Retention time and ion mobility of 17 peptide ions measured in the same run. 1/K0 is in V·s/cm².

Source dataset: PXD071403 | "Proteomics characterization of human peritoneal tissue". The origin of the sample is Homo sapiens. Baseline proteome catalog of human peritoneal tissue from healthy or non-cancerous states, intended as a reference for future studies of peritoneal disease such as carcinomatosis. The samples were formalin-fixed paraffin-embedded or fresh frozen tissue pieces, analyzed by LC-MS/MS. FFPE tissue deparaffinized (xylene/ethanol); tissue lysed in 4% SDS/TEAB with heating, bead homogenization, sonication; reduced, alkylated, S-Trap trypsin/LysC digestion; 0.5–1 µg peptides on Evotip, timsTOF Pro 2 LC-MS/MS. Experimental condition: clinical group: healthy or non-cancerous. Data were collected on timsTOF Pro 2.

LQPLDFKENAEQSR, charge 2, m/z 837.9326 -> 1/K0 1.057, RT 15.0 min
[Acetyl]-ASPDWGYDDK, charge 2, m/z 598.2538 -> 1/K0 0.878, RT 19.4 min
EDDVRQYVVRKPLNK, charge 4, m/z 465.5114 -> 1/K0 0.709, RT 10.0 min
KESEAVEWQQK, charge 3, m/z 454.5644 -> 1/K0 0.746, RT 7.0 min
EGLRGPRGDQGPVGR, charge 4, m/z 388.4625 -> 1/K0 0.738, RT 5.6 min
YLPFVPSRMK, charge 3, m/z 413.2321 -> 1/K0 0.747, RT 19.6 min
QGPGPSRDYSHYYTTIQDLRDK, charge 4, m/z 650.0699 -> 1/K0 0.877, RT 18.6 min
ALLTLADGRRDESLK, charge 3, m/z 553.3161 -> 1/K0 0.829, RT 15.8 min
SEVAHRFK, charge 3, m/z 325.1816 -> 1/K0 0.650, RT 3.4 min
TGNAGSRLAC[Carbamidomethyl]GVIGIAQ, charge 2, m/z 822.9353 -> 1/K0 1.003, RT 21.9 min
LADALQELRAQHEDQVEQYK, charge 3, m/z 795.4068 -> 1/K0 0.948, RT 19.2 min
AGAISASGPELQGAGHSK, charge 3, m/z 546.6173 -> 1/K0 0.837, RT 9.0 min
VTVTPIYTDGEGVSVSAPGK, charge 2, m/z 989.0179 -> 1/K0 1.102, RT 22.4 min
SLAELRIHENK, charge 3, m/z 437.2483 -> 1/K0 0.709, RT 9.0 min
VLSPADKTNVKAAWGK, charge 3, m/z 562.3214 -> 1/K0 0.851, RT 11.2 min
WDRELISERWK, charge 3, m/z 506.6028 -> 1/K0 0.792, RT 17.1 min
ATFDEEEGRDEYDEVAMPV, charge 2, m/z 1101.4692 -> 1/K0 1.144, RT 25.1 min